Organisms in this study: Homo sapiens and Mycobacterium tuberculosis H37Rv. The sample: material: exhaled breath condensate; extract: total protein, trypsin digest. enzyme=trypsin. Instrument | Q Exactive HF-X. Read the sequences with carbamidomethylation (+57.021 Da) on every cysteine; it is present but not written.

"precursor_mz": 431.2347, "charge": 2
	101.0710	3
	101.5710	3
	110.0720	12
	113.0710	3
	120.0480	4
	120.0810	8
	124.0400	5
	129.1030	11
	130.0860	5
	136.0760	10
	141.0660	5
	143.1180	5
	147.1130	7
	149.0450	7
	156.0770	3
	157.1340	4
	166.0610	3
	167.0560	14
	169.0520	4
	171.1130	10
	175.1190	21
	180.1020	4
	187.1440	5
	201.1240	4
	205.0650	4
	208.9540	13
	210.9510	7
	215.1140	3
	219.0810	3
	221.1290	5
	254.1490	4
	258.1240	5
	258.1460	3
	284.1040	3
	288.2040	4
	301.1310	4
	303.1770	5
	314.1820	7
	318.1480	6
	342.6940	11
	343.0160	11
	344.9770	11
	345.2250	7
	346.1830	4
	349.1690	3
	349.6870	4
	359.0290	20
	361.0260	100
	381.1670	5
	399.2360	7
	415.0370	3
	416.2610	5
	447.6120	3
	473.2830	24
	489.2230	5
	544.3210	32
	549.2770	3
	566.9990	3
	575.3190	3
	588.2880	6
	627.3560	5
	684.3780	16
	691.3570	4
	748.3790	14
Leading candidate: LGM(ox)AGAGLR, 99%
Mods: oxidation on M3; Chemical formula: C35H64N12O11S; Theoretical neutral mass: 860.4538 Da; Precursor error: +1.2 ppm; Cleavages seen: 8 of 8; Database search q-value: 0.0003; Organism: Mycobacterium tuberculosis
Identified fragments:
175.1190 y_1
288.2040 y_2
345.2250 y_3
416.2610 y_4
473.2830 y_5
544.3210 y_6
691.3570 y_7
346.1830 y_7(2+)
748.3790 y_8
171.1130 b_2
318.1480 b_3
399.2360 y_4-NH3
627.3560 y_7-CH4SO
314.1820 y_7-CH4SO(2+)
684.3780 y_8-CH4SO
254.1490 b_3-CH4SO
143.1180 a_2